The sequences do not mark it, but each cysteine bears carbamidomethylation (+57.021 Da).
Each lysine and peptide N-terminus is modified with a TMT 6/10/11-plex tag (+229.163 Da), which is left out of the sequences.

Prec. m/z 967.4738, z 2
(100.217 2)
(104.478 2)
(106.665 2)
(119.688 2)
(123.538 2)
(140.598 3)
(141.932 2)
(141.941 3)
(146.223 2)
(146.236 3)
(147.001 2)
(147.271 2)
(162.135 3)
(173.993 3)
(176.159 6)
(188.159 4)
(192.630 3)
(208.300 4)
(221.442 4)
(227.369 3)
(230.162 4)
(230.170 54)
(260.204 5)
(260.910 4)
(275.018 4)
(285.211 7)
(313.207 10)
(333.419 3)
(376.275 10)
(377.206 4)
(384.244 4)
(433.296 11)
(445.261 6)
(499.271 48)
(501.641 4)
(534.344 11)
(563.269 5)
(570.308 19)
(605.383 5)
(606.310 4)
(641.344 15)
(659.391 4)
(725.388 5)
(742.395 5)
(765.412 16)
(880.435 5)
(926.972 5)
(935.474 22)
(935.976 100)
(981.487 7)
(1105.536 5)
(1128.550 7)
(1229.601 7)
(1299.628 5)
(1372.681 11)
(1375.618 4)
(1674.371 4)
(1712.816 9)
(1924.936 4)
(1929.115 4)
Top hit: M[Oxidation]ADAATFTDCATGK (prob. 0.99)
Mods: oxidation on M1 | Chemical formula: C75[13C]8H134N18[15N]2O28S2 | Mass error: +0.2 ppm | Explained intensity: 50% | Bonds covered: 11 of 13 | Peptide ends: one end was not made by the enzyme | Residues whose order the peaks leave open: A2-D3
Ion assignments: 230.170 tag ion; 499.271 b(3)-CH4SO; 935.474 prec-CH4SO++; 570.308 b(4)-CH4SO; 765.412 y(5); 641.344 b(5)-CH4SO; 433.296 y(2); 534.344 y(3); 376.275 y(1); 1128.550 y(8); 981.487 y(7); 1229.601 y(9); 605.383 y(4); 742.395 b(6)-CH4SO; 880.435 y(6); 563.269 b(3); 1105.536 b(9)-CH4SO; 377.206 b(1); 384.244 b(2)-CH4SO

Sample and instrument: The digesting enzyme was trypsin. Instrument of acquisition: Orbitrap Fusion Lumos.